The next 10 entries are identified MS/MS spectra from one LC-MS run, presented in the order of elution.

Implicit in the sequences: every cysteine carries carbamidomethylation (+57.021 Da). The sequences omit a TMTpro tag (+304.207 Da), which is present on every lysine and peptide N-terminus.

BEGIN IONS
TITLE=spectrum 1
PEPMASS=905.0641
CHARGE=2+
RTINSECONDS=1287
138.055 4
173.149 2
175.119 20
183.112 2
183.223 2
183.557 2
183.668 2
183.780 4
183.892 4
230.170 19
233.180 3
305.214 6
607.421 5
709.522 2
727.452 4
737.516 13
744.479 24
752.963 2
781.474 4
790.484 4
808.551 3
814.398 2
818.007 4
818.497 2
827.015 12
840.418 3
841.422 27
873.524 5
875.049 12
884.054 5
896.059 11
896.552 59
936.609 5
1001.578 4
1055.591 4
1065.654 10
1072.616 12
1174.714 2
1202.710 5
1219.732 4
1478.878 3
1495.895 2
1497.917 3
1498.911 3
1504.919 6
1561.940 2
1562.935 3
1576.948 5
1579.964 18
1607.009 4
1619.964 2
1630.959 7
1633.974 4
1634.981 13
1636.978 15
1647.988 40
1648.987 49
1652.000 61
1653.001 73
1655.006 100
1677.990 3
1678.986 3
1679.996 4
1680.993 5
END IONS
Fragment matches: y1 (175.12) | y2 (607.42) | y3 (744.48) | y4 (873.52) | y5 (1001.58) | y6 (1072.62) | b1 (737.52) | b2 (808.55) | b3 (936.61) | b4 (1065.65) | b5 (1202.71) | b6++ (818.01) | y3-NH3 (727.45) | y6-NH3 (1055.59) | a1 (709.52) | a5 (1174.71) | parent-H2O++ (896.06) | parent-NH3++ (896.55) | cleaved tag (305.21)
Proposed peptides:
1. KAQEHKR (secure)
PTMs: only the fixed ones; Intensity explained: 27%; Protein: Transgelin (TAGLN, Q01995); Observed mass: 1808.114 Da; Stretches of unproven order: none

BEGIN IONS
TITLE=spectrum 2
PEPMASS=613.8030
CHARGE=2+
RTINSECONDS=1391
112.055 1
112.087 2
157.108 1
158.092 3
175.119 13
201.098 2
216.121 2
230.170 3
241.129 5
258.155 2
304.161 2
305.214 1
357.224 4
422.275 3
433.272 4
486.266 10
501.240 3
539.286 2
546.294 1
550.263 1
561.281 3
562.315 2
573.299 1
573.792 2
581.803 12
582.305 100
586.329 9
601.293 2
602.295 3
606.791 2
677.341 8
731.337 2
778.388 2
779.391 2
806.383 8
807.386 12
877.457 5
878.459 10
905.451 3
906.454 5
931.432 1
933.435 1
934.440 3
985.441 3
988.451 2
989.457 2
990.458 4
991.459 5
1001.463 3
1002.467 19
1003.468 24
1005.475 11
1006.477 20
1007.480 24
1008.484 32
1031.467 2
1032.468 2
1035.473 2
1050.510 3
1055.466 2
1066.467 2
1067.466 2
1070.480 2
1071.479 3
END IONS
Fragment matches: y1 (175.12) | y4 (550.26) | b1 (433.27) | b2 (562.32) | b3 (677.34) | b4 (806.38) | b5 (905.45) | y1-H2O (157.11) | y1-NH3 (158.09) | y2-CH4SO (258.16) | y3-CH4SO (357.22) | y4-CH4SO (486.27) | y5-CH4SO (601.29) | a4 (778.39) | a5 (877.46) | parent-CH4SO++ (581.80) | Imm-R-NH3 (112.09) | cleaved tag (305.21)
Proposed peptides:
1. QEDEVM(+15.99)R (probable)
PTMs: oxidation on M6; Intensity explained: 19%; Protein: Actin-related protein 2/3 complex subunit 3 (ARPC3, O15145); Observed mass: 1225.591 Da; Stretches of unproven order: none

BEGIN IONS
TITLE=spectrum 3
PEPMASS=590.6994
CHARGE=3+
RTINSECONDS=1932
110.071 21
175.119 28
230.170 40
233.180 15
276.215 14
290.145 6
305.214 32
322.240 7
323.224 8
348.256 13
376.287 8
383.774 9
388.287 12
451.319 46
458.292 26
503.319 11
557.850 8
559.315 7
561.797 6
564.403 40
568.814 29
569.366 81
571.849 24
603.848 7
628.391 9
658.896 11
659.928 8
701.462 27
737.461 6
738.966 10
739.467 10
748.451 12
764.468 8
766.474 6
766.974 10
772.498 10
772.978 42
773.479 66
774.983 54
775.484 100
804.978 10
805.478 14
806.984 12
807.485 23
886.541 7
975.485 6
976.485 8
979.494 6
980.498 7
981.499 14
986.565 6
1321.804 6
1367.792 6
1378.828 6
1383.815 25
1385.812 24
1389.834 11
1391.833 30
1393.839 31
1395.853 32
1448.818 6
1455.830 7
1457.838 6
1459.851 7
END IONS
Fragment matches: y1 (451.32) | y2 (564.40) | y3 (701.46) | y4 (772.50) | y5 (886.54) | y6++ (659.93) | b5++ (603.85) | parent-CH4SO+++ (569.37) | Imm-H (110.07) | cleaved tag (305.21)
Proposed peptides:
1. M(+15.99)KNAHLK (probable)
PTMs: oxidation on M1; Intensity explained: 23%; Protein: Complement component C9 (C9, P02748); Observed mass: 1769.076 Da; Stretches of unproven order: none

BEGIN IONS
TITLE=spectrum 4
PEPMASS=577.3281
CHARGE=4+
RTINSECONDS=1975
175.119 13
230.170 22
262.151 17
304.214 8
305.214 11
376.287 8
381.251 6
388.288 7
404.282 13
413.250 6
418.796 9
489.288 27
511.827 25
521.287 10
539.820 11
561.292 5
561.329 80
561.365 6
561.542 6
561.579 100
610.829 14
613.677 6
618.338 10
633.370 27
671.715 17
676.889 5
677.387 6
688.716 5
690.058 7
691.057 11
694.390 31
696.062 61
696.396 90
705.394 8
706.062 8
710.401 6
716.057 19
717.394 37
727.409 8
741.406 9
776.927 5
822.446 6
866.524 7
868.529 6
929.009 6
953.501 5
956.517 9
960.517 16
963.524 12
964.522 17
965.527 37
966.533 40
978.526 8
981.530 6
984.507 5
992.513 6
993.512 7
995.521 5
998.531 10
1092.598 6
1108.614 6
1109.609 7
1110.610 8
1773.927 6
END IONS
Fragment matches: y1 (175.12) | y2++ (304.21) | y4++ (413.25) | y6++ (521.29) | b1 (404.28) | b2++ (418.80) | b4++ (511.83) | b6++ (633.37) | b7++ (676.89) | b8++ (741.41) | b9++ (776.93) | y4-CH4SO++ (381.25) | y6-CH4SO++ (489.29) | y7-CH4SO (1092.60) | a1 (376.29) | parent-CH4SO++++ (561.33) | cleaved tag (305.21) | parent-CH4SO++++ iso1 (561.58) | b7++ iso1 (677.39)
Proposed peptides:
1. VKADQDSEAM(+15.99)KR (probable)
PTMs: oxidation on M10; Intensity explained: 37%; Protein: Talin-1 (TLN1, Q9Y490); Observed mass: 2305.283 Da; Stretches of unproven order: A3-D4, Q5-D6

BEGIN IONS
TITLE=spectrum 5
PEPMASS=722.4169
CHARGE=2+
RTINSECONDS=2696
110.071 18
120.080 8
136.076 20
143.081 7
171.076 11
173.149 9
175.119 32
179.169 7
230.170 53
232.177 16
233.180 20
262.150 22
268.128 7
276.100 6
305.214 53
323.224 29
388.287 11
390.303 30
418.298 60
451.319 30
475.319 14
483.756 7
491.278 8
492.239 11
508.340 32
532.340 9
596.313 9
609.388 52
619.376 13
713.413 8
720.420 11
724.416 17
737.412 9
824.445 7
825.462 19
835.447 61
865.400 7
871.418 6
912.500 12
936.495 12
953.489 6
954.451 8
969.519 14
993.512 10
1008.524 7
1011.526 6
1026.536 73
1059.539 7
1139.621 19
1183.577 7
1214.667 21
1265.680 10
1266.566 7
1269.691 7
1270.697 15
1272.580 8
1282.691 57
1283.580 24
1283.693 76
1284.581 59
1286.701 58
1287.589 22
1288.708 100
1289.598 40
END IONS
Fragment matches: y1 (451.32) | y2 (508.34) | y3 (609.39) | y4 (724.42) | y5 (825.46) | y6 (912.50) | y7 (969.52) | y8 (1026.54) | b1 (418.30) | b2 (475.32) | b3 (532.34) | b4 (619.38) | b5 (720.42) | b6 (835.45) | b7 (936.50) | b8 (993.51) | y8-H2O (1008.52) | a1 (390.30) | parent-H2O++ (713.41) | cleaved tag (305.21)
Proposed peptides:
1. IGGSTDTGK (secure)
PTMs: only the fixed ones; Intensity explained: 37%; Protein: Dolichyl-diphosphooligosaccharide--protein glycosyltransferase subunit STT3A (STT3A, P46977); Observed mass: 1442.819 Da; Stretches of unproven order: none

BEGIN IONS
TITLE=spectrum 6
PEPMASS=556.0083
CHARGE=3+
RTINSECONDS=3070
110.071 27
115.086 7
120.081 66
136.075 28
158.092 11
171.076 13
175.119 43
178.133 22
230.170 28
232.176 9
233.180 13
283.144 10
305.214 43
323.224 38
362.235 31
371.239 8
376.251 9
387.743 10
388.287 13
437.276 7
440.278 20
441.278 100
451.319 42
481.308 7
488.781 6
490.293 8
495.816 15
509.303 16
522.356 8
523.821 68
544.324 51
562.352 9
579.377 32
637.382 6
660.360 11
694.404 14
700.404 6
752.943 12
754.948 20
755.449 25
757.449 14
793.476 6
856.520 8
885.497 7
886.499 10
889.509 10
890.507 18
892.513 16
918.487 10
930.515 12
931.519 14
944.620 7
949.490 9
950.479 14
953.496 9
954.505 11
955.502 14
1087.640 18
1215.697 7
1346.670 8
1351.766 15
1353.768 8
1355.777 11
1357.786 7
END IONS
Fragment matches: y1 (451.32) | y2 (579.38) | y3 (694.40) | y4 (793.48) | b1 (376.25) | b3++ (323.22) | b4++ (387.74) | b5++ (437.28) | b7 (1087.64) | b7++ (544.32) | b8 (1215.70) | y2-NH3 (562.35) | b4-NH3 (757.45) | b5-NH3 (856.52) | cleaved tag (305.21)
Proposed peptides:
1. ARLEVVDQK (secure)
PTMs: only the fixed ones; Intensity explained: 26%; Protein: Growth/differentiation factor 10 (GDF10, P55107); Observed mass: 1665.003 Da; Stretches of unproven order: R2-L3

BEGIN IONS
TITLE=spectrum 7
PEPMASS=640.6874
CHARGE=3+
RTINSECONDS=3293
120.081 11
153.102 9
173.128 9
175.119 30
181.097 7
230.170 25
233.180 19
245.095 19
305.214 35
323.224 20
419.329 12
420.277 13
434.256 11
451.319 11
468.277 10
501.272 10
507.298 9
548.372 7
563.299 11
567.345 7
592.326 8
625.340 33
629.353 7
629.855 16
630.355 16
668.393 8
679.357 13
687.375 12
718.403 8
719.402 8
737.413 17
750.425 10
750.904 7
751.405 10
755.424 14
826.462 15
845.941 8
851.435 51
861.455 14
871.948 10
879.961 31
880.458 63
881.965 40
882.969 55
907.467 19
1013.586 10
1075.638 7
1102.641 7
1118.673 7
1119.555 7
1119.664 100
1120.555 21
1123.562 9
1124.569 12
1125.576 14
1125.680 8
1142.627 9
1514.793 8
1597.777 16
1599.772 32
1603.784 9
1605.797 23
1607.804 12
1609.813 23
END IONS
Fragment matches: y1 (175.12) | y5 (1013.59) | y5++ (507.30) | y6 (1142.63) | y10 (1514.79) | b3 (592.33) | b4 (679.36) | b6 (907.47) | y3-NH3 (750.43) | Imm-F (120.08) | cleaved tag (305.21)
Proposed peptides:
1. TGESVEFVCKR (probable)
PTMs: only the fixed ones; Intensity explained: 15%; Protein: Complement factor H (CFH, P08603); Observed mass: 1919.040 Da; Stretches of unproven order: G2-E3, F7-K10

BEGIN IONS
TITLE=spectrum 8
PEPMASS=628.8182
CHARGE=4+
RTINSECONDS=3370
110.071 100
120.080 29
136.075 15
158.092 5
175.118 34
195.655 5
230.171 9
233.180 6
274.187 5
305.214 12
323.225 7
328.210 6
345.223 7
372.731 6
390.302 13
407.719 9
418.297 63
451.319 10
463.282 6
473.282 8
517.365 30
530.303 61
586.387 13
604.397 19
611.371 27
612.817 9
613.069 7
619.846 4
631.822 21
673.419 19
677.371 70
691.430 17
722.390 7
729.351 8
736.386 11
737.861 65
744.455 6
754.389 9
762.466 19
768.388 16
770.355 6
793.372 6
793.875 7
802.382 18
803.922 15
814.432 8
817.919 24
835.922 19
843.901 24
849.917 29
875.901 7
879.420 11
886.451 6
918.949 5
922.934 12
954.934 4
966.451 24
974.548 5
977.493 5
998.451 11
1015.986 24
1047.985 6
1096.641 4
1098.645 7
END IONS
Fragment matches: y1 (175.12) | y2 (274.19) | y3 (345.22) | y4 (473.28) | y5 (530.30) | y6 (677.37) | y7 (814.43) | y7++ (407.72) | y8 (977.49) | y10++ (631.82) | y12++ (737.86) | y13++ (802.38) | y14++ (875.90) | y16++ (954.93) | y17++ (998.45) | y18++ (1047.99) | b1 (418.30) | b2 (517.37) | b3 (604.40) | b4 (691.43) | b5 (762.47) | b11++ (768.39) | b12++ (849.92) | y1-NH3 (158.09) | y12-NH3++ (729.35) | y13-H2O++ (793.37) | y13-NH3++ (793.88) | y14-CH4SO++ (843.90) | y16-CH4SO++ (922.93) | y17-CH4SO++ (966.45) | y18-CH4SO++ (1015.99) | b3-H2O (586.39) | b4-H2O (673.42) | b5-H2O (744.46) | b7-CH4SO (974.55) | a1 (390.30) | parent-CH4SO++++ (612.82) | Imm-H (110.07) | Imm-F (120.08) | Imm-Y (136.08) | cleaved tag (305.21) | parent-CH4SO++++ iso1 (613.07)
Proposed peptides:
1. IVSSAM(+15.99)EPDREYHFGQAVR (secure)
PTMs: oxidation on M6; Intensity explained: 81%; Protein: Complement factor H (CFH, P08603); Observed mass: 2511.244 Da; Stretches of unproven order: P8-D9, R10-E11

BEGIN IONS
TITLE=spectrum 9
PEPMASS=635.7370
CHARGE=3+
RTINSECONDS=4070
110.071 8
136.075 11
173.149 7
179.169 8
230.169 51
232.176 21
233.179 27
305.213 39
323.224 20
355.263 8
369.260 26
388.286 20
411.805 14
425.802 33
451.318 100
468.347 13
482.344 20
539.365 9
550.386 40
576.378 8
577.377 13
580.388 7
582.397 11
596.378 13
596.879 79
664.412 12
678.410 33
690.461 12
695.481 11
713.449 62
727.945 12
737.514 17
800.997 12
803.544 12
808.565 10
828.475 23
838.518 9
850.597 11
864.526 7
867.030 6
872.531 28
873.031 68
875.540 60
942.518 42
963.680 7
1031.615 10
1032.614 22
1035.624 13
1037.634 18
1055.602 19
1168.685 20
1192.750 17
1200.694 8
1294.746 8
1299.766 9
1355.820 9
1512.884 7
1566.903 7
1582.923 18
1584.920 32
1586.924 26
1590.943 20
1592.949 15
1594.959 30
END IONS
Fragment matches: y1 (451.32) | y2 (550.39) | y3 (713.45) | y4 (828.48) | y5 (942.52) | y6 (1055.60) | y7 (1168.69) | b1 (737.51) | b1++ (369.26) | b2 (850.60) | b2++ (425.80) | b3 (963.68) | b3++ (482.34) | b4++ (539.37) | b5 (1192.75) | b5++ (596.88) | b6 (1355.82) | b6++ (678.41) | b7++ (727.95) | Imm-Y (136.08) | cleaved tag (305.21)
Proposed peptides:
1. KLINDYVK (secure)
PTMs: only the fixed ones; Intensity explained: 46%; Protein: Alpha-1-antichymotrypsin (SERPINA3, P01011); Observed mass: 1904.189 Da; Stretches of unproven order: none

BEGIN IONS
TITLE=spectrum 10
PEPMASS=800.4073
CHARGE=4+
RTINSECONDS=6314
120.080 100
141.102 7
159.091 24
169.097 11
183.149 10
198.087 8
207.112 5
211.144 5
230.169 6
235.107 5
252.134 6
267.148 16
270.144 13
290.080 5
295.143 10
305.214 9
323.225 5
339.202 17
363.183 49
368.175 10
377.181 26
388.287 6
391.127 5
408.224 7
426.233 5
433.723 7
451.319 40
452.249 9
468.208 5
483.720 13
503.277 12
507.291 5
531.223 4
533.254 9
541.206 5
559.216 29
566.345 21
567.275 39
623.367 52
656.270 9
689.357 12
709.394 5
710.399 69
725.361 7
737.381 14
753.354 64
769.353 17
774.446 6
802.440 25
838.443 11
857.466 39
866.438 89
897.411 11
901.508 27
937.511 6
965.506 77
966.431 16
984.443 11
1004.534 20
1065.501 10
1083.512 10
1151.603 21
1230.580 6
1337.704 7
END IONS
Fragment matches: y1 (451.32) | y2 (566.35) | y3 (623.37) | y4 (710.40) | y5 (857.47) | y6 (1004.53) | y7 (1151.60) | y9 (1337.70) | b1 (452.25) | b2 (567.28) | b3 (753.35) | b4 (866.44) | b5 (965.51) | b2-CH4SO (503.28) | b3-CH4SO (689.36) | b4-CH4SO (802.44) | b5-CH4SO (901.51) | a3 (725.36) | a4 (838.44) | a5 (937.51) | PA-CO internal (141.10) | PA internal (169.10) | PI-CO internal (183.15) | FS-CO internal (207.11) | PI internal (211.14) | FS internal (235.11) | PAT-H2O internal (252.13) | FF-CO internal (267.15) | PAT internal (270.14) | CE internal (290.08) | FF internal (295.14) | PIQ internal (339.20) | TCE internal (391.13) | PIQS internal (426.23) | PATCE internal (559.22) | PATCEP internal (656.27) | Imm-F (120.08) | Imm-W (159.09) | cleaved tag (305.21)
Proposed peptides:
1. M(+15.99)DWLVPATCEPIQSVFFFSGDK (secure)
PTMs: oxidation on M1; Intensity explained: 78%; Protein: Vitronectin (VTN, P04004); Observed mass: 3197.600 Da; Stretches of unproven order: P6-Q13, S14-V15

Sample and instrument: The sample derives from Homo sapiens. Protease used: trypsin. Peptides were fragmented with HCD and the spectra were recorded on Orbitrap Exploris 480.